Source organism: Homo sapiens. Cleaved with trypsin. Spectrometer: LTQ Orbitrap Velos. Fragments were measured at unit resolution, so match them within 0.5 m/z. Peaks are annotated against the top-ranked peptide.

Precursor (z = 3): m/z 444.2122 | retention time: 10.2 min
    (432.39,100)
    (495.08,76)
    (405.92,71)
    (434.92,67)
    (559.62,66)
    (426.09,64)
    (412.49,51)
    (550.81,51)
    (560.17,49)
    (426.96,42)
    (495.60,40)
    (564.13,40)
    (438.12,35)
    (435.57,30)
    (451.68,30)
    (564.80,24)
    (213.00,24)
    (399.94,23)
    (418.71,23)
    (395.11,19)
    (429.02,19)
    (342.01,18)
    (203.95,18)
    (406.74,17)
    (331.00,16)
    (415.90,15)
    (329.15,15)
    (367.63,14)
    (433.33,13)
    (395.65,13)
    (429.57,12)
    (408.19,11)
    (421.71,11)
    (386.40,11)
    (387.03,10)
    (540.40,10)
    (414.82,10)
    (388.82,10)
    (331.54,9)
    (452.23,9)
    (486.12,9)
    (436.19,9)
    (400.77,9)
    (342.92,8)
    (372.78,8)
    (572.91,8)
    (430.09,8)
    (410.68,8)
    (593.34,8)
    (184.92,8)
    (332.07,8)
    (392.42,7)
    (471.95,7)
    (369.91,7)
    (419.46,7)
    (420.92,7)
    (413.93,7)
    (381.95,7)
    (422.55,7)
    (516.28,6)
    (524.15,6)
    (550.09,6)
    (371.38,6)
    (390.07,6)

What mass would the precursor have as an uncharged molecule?
1329.615 Da. Working: subtract the proton mass 1.00728 from the m/z, then multiply by 3.

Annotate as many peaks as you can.
203.95: y2 +GK
390.07: y4 +GE
395.11: y7++ +QDR
451.68: y8++ +L
495.08: y9++ +S
559.62: y10++ +E
405.92: y11+++ +P
213.00: b2 +DP
342.01: b3 +E
429.02: b4 +S
564.13: b10++
524.15: b5-H2O
184.92: a2
438.12: precursor-H2O+++

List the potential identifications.
DPESLQDRGEGK
Assignment confidence: very high, 99%

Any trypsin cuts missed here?
1 missed: after R8.

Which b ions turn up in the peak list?
b2, b3, b4 and b10.